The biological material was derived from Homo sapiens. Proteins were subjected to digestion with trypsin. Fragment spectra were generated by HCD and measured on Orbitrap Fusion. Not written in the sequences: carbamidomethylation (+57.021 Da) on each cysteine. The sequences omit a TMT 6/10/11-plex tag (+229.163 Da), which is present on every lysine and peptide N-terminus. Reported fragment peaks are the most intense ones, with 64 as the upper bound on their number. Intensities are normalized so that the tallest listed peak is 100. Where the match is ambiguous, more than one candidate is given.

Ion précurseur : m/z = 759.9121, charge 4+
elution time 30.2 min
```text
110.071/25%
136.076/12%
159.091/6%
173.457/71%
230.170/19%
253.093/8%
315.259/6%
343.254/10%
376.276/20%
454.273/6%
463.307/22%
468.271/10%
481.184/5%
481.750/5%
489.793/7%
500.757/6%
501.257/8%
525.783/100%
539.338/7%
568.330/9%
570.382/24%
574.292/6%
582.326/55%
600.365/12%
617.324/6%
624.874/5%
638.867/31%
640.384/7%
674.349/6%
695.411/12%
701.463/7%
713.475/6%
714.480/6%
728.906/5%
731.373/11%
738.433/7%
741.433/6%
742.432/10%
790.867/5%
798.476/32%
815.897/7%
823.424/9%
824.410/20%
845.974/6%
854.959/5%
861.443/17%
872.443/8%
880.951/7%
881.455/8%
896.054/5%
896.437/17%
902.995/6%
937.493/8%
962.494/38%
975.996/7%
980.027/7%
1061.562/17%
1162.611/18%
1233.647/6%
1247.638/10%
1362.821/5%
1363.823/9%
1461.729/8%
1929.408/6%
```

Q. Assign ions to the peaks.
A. 376.276 = y(1) +K; 463.307 = y(2) +S; 600.365 = y(3) +H; 861.443 = y(5) +TC; 962.494 = y(6) +T; 481.750 = y(6)^2; 1061.562 = y(7) +V; 1162.611 = y(8) +T; 1233.647 = y(9) +A; 617.324 = y(9)^2; 674.349 = y(10)^2 +N; 1461.729 = y(11) +N; 731.373 = y(11)^2; 824.410 = y(12)^2 +W; 880.951 = y(13)^2 +L; 937.493 = y(14)^2 +L; 343.254 = b(1) +I; 570.382 = b(4) +VGA; 798.476 = b(6) +PM; 468.271 = b(7)^2 +H; 525.783 = b(8)^2 +D; 582.326 = b(9)^2 +L; 638.867 = b(10)^2 +L; 695.411 = b(11)^2 +L; 815.897 = y(12)-NH3^2; 872.443 = y(13)-NH3^2; 980.027 = b(16)-NH3^2; 315.259 = a(1); 253.093 = internal-HD; 481.184 = internal-PMHD; 110.071 = imm(H); 159.091 = imm(W); 230.170 = intact tag; 881.455 = y(13)^2 13C

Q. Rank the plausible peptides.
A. IVGAPMHDLLLWNNATVTTCHSK (firm)